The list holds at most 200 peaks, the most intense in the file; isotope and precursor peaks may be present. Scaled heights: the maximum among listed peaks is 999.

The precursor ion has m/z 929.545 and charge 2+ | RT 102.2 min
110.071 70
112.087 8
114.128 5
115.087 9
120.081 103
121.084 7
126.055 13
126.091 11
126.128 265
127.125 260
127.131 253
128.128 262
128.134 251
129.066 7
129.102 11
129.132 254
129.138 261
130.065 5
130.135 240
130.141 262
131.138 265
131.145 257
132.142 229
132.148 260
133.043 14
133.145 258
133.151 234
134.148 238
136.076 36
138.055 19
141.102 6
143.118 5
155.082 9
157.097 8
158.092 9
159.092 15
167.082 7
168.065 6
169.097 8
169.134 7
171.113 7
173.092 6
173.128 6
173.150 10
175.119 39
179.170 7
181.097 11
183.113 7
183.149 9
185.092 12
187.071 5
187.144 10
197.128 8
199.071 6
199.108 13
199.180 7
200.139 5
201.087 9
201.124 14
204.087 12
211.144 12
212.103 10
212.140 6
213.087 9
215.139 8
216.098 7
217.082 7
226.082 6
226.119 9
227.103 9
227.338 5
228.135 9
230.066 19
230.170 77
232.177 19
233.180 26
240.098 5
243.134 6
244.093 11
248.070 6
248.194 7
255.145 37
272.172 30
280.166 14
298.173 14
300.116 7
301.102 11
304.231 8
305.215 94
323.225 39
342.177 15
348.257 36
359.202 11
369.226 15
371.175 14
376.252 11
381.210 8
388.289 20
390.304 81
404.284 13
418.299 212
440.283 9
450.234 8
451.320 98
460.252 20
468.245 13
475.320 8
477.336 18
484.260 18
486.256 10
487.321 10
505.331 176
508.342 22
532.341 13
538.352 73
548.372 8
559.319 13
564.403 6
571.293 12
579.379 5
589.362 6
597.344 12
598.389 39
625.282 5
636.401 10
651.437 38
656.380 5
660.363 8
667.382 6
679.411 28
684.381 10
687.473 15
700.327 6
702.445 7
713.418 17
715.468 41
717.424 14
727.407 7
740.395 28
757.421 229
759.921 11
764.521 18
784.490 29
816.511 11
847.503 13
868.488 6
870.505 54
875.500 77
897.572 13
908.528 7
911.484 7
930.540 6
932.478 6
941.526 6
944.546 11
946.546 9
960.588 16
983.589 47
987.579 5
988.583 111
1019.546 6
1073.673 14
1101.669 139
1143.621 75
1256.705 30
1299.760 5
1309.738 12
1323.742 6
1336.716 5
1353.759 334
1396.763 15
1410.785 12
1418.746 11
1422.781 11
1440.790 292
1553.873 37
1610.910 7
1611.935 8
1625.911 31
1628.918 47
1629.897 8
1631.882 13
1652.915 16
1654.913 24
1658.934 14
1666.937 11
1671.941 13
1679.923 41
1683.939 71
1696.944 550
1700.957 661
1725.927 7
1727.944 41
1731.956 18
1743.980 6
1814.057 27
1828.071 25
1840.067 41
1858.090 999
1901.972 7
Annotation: 112.09 Imm-R-17 | 126.13 tag reporter | 127.13 tag reporter | 127.13 tag reporter | 128.13 tag reporter | 128.13 tag reporter | 129.13 tag reporter | 129.14 tag reporter | 130.14 tag reporter | 130.14 tag reporter | 131.14 tag reporter | 131.15 tag reporter | 132.14 tag reporter | 132.15 tag reporter | 133.04 Imm-C(cam) | 133.15 tag reporter | 133.15 tag reporter | 134.15 tag reporter | 158.09 y1-17 | 175.12 y1 | 255.15 y2-17 | 272.17 y2 | 305.22 cleaved tag | 342.18 y3-17 | 359.20 y3 | 371.18 internal-PLC[Carbamidomethyl] | 390.30 a1 | 418.30 b1 | 460.25 y4 | 477.34 a2 | 484.26 internal-PLC[Carbamidomethyl]L | 486.26 internal-PTVTS | 487.32 b2-18 | 505.33 b2 | 559.32 y5 | 597.34 internal-PLC[Carbamidomethyl]LI | 660.36 y6 | 687.47 a4 | 715.47 b4 | 740.40 y7-17 | 757.42 y7 | 847.50 a5 | 870.51 y8 | 875.50 b5 | 960.59 a6 | 983.59 y9 | 988.58 b6 | 1073.67 a7 | 1101.67 b7 | 1143.62 y10 | 1256.71 y11 | 1299.76 b9 | 1353.76 y12 | 1422.78 y13-18 | 1440.79 y13 | 1858.09 prec
ID: [TMTpro]-LSPLC[Carbamidomethyl]LIPTVTSPR (99%)
PTMs: a TMTpro tag on the N-terminus and carbamidomethylation on C5; Explained intensity: 68%; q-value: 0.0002; Protein's organism: Rattus norvegicus; Precursor neutral mass: 1857.075 Da; Stretches of unproven order: none

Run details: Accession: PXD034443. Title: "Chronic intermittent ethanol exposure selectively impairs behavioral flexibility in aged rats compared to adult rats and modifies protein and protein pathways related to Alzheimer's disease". The biological material was derived from Rattus norvegicus. Conditions of this sample: material: hippocampus; time: young adult (8 weeks old at start); tmt mix: ethanol gavage and water gavage rats; fraction: 2. Proteolytic enzyme: trypsin. MS used: Q Exactive HF.